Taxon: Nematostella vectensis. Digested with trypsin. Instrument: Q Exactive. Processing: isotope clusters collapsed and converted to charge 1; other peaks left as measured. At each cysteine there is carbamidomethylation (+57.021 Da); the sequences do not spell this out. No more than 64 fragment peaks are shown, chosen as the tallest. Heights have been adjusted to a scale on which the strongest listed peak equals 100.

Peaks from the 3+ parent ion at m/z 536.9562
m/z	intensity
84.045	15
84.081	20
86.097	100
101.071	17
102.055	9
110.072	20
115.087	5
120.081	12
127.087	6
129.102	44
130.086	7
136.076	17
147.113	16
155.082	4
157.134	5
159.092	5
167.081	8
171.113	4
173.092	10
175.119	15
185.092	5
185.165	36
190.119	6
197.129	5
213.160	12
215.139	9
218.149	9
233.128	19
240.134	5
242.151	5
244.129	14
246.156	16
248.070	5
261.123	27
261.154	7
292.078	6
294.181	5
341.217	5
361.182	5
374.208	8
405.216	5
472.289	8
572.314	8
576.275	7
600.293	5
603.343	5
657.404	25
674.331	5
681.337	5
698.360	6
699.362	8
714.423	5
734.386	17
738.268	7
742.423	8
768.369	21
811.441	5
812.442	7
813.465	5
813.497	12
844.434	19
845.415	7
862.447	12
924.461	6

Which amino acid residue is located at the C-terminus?
Lysine (K).

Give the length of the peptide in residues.
A total of 14 residues.

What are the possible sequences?
RKDTALGVSCVQFK 0.99

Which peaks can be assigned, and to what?
Imm-Q-NH3 = 84.045 | Imm-K-NH3 = 84.081 | Imm-L/I = 86.097 | Imm-Q = 101.071 | Imm-F = 120.081 | y1-H2O+ = 129.102 | y1-NH3+ = 130.086 | y1+ = 147.113 | int ALG = 242.151 | int GVS = 244.129 | y4++ = 261.154 | y2+ = 294.181 | int ALGV = 341.217 | y3-NH3+ = 405.216 | b5+ = 572.314 | y5+ = 681.337 | a7+ = 714.423 | b7+ = 742.423 | y6+ = 768.369 | y8+ = 924.461